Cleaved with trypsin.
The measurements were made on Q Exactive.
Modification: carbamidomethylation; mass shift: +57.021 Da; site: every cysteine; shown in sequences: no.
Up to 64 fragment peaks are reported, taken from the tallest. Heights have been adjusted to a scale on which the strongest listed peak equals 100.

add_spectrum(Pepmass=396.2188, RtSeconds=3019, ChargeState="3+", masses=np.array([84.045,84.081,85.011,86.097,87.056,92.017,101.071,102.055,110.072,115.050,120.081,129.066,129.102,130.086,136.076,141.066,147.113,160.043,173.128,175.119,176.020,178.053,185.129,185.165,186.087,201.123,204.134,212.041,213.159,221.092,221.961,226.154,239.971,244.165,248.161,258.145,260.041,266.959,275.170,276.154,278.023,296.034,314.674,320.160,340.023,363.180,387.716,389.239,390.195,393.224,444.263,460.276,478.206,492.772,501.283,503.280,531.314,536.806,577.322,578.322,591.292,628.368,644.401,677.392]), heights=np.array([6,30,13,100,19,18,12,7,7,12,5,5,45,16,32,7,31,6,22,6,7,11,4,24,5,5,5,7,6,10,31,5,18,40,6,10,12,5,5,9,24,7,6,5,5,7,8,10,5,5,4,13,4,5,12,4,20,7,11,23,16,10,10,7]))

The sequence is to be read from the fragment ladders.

The precursor appears at m/z 396.2188 with charge 3+; its neutral mass is 1185.635 Da.

y series, reading in from the C-terminus, initial value water plus a proton (19.018):
y1 147.113: +128.095 = K
y2 276.154: +129.041 = E
y3 389.239: +113.085 = L/I
y4 460.276: +71.037 = A
y5 531.314: +71.038 = A
y6 644.401: +113.087 = L/I
Between the last y ion and the whole peptide (MH+): 542.24 = an unresolved gap

b series, N-terminal end first, starting from the mass of a proton (1.007):
b? 115.050: +114.043 = a gap consistent with N, or G + G
b? 186.087: +71.037 = A

From b 186.087, y 644.401 and the neutral mass: 357.16 = an unresolved gap

Partial sequence: [114.043 Da]A[357.16 Da]LAALEK. L is written for L/I.

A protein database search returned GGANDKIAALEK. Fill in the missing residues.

GG weighs 114.043, for the gap of 114.043.
NDK weighs 357.165, for the gap of 357.16.
Whole peptide: calculated 1185.635 Da, measured 1185.635.

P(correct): 99%
Identified fragments: 147.113 (y1), 276.154 (y2), 389.239 (y3), 460.276 (y4), 531.314 (y5), 644.401 (y6), 444.263 (y8++), 501.283 (y9++), 536.806 (y10++), 115.050 (b2), 186.087 (b3), 129.102 (y1-H2O), 130.086 (y1-NH3), 258.145 (y2-H2O), 492.772 (y9-NH3++), 320.160 (b7-NH3++), 87.056 (a2), 84.045 (immonium E-H2O), 84.081 (immonium K-NH3), 86.097 (immonium L/I), 102.055 (immonium E)